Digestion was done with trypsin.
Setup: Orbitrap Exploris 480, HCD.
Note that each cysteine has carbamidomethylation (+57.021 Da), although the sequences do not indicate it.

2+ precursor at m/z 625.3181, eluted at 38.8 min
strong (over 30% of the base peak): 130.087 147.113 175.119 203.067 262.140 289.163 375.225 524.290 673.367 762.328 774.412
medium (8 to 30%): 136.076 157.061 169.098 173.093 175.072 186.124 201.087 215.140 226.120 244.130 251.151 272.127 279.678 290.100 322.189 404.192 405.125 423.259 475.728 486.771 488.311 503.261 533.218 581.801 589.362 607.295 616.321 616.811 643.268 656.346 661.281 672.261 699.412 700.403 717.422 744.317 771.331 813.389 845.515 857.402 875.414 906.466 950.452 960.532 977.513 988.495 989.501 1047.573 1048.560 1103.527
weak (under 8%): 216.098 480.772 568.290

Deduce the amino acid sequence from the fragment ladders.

For the precursor at m/z 625.3181 in charge state 2+, the neutral mass is 1248.622 Da.

y ions in order from the C-terminus, measured from water plus a proton (19.018):
y1 147.113: +128.095 = K
y2 262.140: +115.027 = D
y3 375.225: +113.085 = L/I
y4 488.311: +113.086 = L/I
y5 589.362: +101.051 = T
y6 717.422: +128.060 = Q
y7 845.515: +128.093 = K
y8 960.532: +115.017 = D
y9 1047.573: +87.041 = S
From the last y ion up to MH+: 202.06 = a gap that could be D + S

b ladder, read from the N-terminal end, beginning with a proton (1.007):
b2 203.067: +202.060 = a gap that could be A + M, or D + S
b3 290.100: +87.033 = S
b4 405.125: +115.025 = D
b5 533.218: +128.093 = K
b6 661.281: +128.063 = Q
b7 762.328: +101.047 = T
b8 875.414: +113.086 = L/I
b9 988.495: +113.081 = L/I
b10 1103.527: +115.032 = D
The last b ion falls 128.09 short of MH+ minus water, which corresponds to K

Reading, N- to C-terminus: <202.060>SDKQTLLDK (unresolved stretches are given as masses). L stands for leucine or isoleucine, which have the same mass.

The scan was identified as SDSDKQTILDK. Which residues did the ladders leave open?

The gap of 202.060 is SD, calculated 202.059.
Its calculated mass is 1248.620 Da, and the precursor gives 1248.622.

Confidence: 99%
Ion assignments: [(147.113, "y1"), (262.140, "y2"), (375.225, "y3"), (488.311, "y4"), (589.362, "y5"), (717.422, "y6"), (845.515, "y7"), (423.259, "y7(2+)"), (960.532, "y8"), (480.772, "y8(2+)"), (1047.573, "y9"), (524.290, "y9(2+)"), (581.801, "y10(2+)"), (203.067, "b2"), (290.100, "b3"), (405.125, "b4"), (533.218, "b5"), (661.281, "b6"), (762.328, "b7"), (875.414, "b8"), (988.495, "b9"), (1103.527, "b10"), (130.087, "y1-NH3"), (244.130, "y2-H2O"), (699.412, "y6-H2O"), (643.268, "b6-H2O"), (744.317, "b7-H2O"), (857.402, "b8-H2O"), (175.072, "a2"), (616.321, "parent-H2O(2+)"), (616.811, "parent-NH3(2+)"), (215.140, "int. TI"), (989.501, "b9 13C")]